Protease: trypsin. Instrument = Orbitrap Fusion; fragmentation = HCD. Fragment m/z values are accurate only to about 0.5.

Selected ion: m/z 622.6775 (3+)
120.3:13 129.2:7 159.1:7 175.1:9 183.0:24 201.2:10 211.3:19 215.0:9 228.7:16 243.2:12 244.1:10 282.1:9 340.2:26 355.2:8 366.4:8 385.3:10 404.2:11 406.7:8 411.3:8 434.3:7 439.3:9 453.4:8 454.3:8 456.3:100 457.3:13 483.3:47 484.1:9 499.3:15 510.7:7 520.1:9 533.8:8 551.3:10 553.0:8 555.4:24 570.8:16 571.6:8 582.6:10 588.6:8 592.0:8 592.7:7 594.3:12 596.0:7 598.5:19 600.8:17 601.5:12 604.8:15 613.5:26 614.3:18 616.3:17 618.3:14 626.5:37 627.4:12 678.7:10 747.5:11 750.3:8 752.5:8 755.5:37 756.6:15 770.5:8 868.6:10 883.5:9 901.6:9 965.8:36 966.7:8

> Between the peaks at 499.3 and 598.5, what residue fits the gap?
The residue mass of valine (V) is 99.1, which matches the gap of 99.2.

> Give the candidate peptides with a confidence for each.
AGQELVMTAPLEAVPLAR
Reliability: 99%

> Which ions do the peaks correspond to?
129.2: b2
175.1: y1
228.7: y4^2
456.3: y4
457.3: y4 iso1
483.3: y9^2
499.3: b5
555.4: y5
598.5: b6
626.5: y6
627.4: y6 iso1
755.5: y7
756.6: y7 iso1
868.6: y8
883.5: b9-H2O
901.6: b9
965.8: y9
966.7: y9 iso1

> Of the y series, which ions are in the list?
y1, y4, y5, y6, y7, y8 and y9.

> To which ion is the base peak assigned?
You are looking at y4 at m/z 456.3, which corresponds to the last 4 residues (PLAR), charge 1+.

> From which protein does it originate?
Aminopeptidase (KEC54_19065, A0AAX3WAL9), residues 32 to 49 (not unique: other genes encoding it, 1).